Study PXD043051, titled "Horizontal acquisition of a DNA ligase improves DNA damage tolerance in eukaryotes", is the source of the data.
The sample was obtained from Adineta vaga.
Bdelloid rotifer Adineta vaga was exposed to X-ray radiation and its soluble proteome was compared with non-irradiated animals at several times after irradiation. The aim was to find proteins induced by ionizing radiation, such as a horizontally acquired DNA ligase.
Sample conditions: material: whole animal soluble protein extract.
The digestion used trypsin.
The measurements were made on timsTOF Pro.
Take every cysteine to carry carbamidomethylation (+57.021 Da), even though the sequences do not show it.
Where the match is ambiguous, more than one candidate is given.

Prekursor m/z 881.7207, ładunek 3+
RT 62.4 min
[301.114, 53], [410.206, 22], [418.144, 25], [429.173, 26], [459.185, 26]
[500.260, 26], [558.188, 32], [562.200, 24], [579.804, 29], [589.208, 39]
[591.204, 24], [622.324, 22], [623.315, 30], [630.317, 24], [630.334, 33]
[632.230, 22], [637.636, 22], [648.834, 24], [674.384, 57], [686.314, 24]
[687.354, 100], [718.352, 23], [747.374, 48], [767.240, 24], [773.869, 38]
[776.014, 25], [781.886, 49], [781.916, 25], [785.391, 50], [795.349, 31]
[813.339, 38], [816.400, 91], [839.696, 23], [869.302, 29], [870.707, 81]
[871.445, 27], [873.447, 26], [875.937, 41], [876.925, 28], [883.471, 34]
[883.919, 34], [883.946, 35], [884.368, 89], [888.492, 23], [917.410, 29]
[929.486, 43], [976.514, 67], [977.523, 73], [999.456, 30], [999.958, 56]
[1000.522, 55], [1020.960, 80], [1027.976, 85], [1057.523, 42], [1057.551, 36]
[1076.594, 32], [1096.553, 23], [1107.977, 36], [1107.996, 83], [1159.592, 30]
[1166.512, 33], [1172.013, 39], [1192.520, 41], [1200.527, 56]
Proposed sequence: DQGQCGSCWAFSTTGALEGQHFAK - high
Bond coverage: 15 of 23
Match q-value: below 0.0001
Observed mass: 2642.140 Da
Residues whose order the peaks leave open: D1-Q2, S7-C8, W9-A10, F11-S12, Q20-K24
Ions assigned: b3 (301.114), b4 (429.173), y11(2+) (579.804), b5 (589.208), y12(2+) (630.317), y5 (630.334), y6 (687.354), y14(2+) (747.374), y7 (816.400), y16(2+) (875.937), y8 (929.486), y18(2+) (999.456), y18(2+) M+1 (999.958), y9 (1000.522), y19(2+) (1027.976), y10 (1057.551), y20(2+) (1107.996), y21(2+) (1172.013), y22(2+) (1200.527)